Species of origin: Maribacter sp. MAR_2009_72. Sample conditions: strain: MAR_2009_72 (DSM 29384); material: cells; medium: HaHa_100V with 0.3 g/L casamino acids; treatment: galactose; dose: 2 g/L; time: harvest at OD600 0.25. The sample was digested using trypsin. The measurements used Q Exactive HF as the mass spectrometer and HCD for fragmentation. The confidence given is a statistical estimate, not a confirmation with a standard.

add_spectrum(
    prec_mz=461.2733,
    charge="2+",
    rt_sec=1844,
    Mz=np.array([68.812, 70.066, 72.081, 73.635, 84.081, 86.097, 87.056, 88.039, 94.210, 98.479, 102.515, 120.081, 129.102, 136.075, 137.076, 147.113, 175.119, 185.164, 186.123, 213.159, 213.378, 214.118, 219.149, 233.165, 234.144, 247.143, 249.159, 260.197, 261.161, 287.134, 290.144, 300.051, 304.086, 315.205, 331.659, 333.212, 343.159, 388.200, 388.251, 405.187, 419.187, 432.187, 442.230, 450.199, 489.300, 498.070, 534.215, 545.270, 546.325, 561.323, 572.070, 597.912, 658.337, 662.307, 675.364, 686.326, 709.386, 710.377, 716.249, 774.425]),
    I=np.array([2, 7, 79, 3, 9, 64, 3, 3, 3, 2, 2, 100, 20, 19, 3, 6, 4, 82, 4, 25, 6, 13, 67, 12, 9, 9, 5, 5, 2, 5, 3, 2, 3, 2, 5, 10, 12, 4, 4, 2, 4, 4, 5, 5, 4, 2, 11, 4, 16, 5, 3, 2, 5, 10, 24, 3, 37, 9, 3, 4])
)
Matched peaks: y1 +K = 147.113 | y2 +I = 260.197 | y4 +GA = 388.251 | y5 +T = 489.300 | y6 +G = 546.325 | y7 +Y = 709.386 | b2 +VL = 213.159 | y1-H2O = 129.102 | a2 = 185.164 | internal GTGA = 287.134 | Imm-V = 72.081 | Imm-K-NH3 = 84.081 | Imm-L/I = 86.097 | Imm-Y = 136.075
Possible peptides:
* VLYGTGAIK - almost certain, 99%
Mods: none
Molecular formula: C43H72N10O12
Precursor error: -1.2 ppm
Explained intensity: 48%
Bond coverage: 6 of 8
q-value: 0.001
Neutral mass: 920.532 Da
Residues the ladder does not order: V1-L2, G6-A7